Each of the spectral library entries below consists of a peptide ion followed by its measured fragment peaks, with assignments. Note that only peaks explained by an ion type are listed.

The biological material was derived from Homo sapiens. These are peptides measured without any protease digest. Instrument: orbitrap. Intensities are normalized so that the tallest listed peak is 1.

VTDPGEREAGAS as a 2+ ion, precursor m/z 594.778
106.050/0.04 y1
129.066/0.01 internal AG
173.129/0.09 a2
177.087/0.01 y2
183.113/0.04 b2-H2O
201.124/0.06 b2
217.082/0.01 internal TD
298.140/0.07 b3-H2O
316.150/0.02 b3
590.289/0.02 y6
640.306/0.01 internal PGEREA
719.334/0.02 y7
776.353/0.05 y8
855.393/0.06 y9-H2O
873.406/1.00 y9
970.419/0.02 y10-H2O
988.433/0.17 y10
1012.466/0.02 b10
1083.503/0.01 b11
1089.480/0.06 y11
Confidence in the match: very high